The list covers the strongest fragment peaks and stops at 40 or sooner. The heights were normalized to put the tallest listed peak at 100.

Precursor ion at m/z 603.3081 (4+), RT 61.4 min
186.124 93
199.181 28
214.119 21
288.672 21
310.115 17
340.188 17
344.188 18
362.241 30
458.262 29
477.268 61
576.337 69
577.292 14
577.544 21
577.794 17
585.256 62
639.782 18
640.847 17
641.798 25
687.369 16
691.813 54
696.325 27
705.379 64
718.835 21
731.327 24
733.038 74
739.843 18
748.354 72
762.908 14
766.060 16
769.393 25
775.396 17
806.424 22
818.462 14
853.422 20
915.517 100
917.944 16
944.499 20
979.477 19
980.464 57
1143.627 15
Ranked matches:
* NVDGHYISPFHDIPLEVDSKK | 99%
Mods: none | Calculated mass: 2409.1965 Da | Error: +2.8 ppm | Matched intensity: 71% | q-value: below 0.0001 | Species: Cricetulus griseus | Precursor neutral mass: 2409.203 Da | Stretches of unproven order: D3-H5, Y6-I7, P9-F10, S19-K21
Fragment ions: 186.124 (a2) | 214.119 (b2) | 288.672 (y5^2+) | 310.115 (internal-DGH) | 340.188 (internal-PLE) | 344.188 (y6-H2O^2+) | 362.241 (y3) | 458.262 (y8^2+) | 477.268 (y4) | 576.337 (y5) | 640.847 (y11^2+) | 687.369 (y6-H2O) | 691.813 (b12^2+) | 705.379 (y6) | 733.038 (y19^3+) | 739.843 (b13-NH3^2+) | 748.354 (b13^2+) | 762.908 (y13^2+) | 766.060 (y20^3+) | 806.424 (y14^2+) | 818.462 (y7) | 853.422 (b15^2+) | 915.517 (y8) | 917.944 (b16^2+) | 944.499 (y16^2+) | 1143.627 (y10)

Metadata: Sampled organism(s): Cricetulus griseus. A non-antibody-producing CHO-K1GS cell line was grown in shake flasks to compare the proteome of exponential and stationary growth phases. Cells were harvested at 96 h (exponential, n = 4 flasks) and at 168 h (stationary, n = 4 flasks) after seeding. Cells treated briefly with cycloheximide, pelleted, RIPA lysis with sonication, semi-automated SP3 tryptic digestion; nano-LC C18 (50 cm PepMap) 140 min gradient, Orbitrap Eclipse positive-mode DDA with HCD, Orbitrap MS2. Protease for the digest: trypsin. Instrument: Orbitrap Eclipse (fragmentation by HCD).